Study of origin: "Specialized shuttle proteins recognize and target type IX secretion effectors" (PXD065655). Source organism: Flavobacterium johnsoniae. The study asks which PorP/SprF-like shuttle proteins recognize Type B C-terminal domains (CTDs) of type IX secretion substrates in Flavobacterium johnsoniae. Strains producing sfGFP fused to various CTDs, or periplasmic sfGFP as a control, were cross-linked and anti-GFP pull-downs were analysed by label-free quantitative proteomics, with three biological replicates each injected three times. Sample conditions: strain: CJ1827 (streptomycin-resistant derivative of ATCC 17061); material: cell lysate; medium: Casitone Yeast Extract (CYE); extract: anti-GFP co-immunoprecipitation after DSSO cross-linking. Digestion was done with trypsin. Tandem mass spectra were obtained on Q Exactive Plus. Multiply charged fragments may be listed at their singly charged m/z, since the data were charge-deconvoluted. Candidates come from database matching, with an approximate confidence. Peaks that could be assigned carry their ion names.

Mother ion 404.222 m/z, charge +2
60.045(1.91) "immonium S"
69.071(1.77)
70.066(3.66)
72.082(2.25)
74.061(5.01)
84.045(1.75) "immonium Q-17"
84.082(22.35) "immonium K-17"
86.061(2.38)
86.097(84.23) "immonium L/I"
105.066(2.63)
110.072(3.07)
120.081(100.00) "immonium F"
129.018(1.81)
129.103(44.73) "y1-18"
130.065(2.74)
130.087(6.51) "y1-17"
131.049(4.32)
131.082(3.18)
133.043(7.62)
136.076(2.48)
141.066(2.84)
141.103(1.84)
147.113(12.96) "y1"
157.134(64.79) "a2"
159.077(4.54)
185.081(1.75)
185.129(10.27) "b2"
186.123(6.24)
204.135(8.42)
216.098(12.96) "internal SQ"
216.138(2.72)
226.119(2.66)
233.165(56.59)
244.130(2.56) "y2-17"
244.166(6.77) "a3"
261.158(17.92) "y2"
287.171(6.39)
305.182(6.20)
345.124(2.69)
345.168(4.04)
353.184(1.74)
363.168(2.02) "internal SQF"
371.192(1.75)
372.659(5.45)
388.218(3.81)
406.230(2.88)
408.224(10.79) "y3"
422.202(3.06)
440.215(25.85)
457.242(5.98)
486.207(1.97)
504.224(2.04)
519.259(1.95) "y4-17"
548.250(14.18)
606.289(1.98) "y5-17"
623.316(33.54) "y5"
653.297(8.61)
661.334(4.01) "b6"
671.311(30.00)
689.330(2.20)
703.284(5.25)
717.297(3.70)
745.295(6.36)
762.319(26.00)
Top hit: AISQFNK (high, 90%)
Modified residues: none | Elemental formula: C36H58N10O11 | Share of listed intensity explained: 60% | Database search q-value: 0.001 | Precursor neutral mass: 806.429 Da | Residues whose order the peaks leave open: A1-I2, S3-Q4